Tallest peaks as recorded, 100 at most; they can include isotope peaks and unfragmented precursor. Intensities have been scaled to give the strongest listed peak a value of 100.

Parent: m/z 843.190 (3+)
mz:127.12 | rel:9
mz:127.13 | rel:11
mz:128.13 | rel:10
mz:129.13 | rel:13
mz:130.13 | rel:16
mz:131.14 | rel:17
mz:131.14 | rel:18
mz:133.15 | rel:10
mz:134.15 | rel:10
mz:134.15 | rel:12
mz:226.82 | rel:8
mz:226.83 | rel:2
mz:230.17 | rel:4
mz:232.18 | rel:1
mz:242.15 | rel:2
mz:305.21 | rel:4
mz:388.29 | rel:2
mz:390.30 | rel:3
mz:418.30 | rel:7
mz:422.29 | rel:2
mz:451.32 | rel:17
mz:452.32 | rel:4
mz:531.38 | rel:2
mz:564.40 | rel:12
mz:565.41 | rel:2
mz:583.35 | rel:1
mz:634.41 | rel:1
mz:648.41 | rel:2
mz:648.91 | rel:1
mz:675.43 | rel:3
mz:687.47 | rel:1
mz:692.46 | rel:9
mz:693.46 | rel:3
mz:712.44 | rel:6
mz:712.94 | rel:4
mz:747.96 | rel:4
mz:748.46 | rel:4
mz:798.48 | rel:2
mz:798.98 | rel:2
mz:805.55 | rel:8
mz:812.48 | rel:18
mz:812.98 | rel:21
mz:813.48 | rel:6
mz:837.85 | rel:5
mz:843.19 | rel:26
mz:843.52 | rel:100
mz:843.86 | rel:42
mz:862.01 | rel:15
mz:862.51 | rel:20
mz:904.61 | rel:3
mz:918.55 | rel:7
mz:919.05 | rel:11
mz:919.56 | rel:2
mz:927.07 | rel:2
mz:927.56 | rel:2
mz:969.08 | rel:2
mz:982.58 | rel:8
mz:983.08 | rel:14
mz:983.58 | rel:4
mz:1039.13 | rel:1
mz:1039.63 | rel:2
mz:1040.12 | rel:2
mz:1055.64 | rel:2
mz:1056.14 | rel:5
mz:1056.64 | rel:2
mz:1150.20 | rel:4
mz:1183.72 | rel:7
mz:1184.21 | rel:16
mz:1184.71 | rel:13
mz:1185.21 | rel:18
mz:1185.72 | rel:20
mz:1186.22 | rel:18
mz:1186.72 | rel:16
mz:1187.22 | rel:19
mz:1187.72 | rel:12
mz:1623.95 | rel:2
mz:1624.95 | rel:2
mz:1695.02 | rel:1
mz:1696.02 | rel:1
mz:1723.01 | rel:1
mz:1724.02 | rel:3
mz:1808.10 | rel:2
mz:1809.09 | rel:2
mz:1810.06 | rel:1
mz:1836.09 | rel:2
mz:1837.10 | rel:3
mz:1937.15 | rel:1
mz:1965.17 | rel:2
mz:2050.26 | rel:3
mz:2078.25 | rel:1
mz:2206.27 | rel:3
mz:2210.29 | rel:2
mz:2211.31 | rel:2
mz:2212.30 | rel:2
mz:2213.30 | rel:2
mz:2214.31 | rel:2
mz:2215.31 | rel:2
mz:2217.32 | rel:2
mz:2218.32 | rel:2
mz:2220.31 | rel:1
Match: [TMTpro]-ILGVRPNQIQAEVLQIK[TMTpro]
Probability: 0.99
Runners-up: none
Calculated mass: 2526.5507 Da
Intensity explained: 54%
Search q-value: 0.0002
Organism: Bdellovibrio bacteriovorus
Observed mass: 2526.548 Da
Order taken from the database: G3-V4, P6-I9
Interpreted peaks: 843.19 p+++ | 812.98 b12++ 13C | 862.51 b13++ 13C | 131.14 reporter | 812.48 b12++ | 131.14 reporter | 451.32 y1 | 130.13 reporter | 862.01 b13++ | 983.08 b15++ 13C | 129.13 reporter | 564.40 y2 | 134.15 reporter | 919.05 b14++ 13C | 127.13 reporter | 133.15 reporter | 134.15 reporter | 128.13 reporter | 127.12 reporter | 692.46 y3 | 982.58 b15++ | 805.55 y4 | 918.55 b14++ | 418.30 b1 | 813.48 b12++ 13C2 | 712.44 b10++ | 712.94 b10++ 13C | 748.46 b11++ 13C | 983.58 b15++ 13C2 | 747.96 b11++ | 452.32 y1 13C | 305.21 tag ion | 1837.10 b14 13C | 675.43 y3-NH3 | 904.61 y5 | 390.30 a1 | 1724.02 b13 13C | 693.46 y3 13C | 1039.63 b16++ 13C | 1624.95 b12 13C | 1623.95 b12 | 531.38 b2 | 919.56 b14++ 13C2 | 565.41 y2 13C | 1809.09 a14 13C | 1836.09 b14 | 1808.10 a14 | 422.29 b5++ | 648.41 b9++ | 242.15 internal-QI | 1040.12 b16++ 13C2 | 1055.64 y16++ | 687.47 b4 | 1696.02 a13 13C | 1039.13 b16++ | 1695.02 a13 | 1723.01 b13 | 648.91 b9++ 13C | 583.35 b8-NH3++

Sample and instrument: Sampled organism(s): Bdellovibrio bacteriovorus HD100. The peptides come from proteins digested with trypsin. What were the spectra measured on? Orbitrap Fusion Lumos.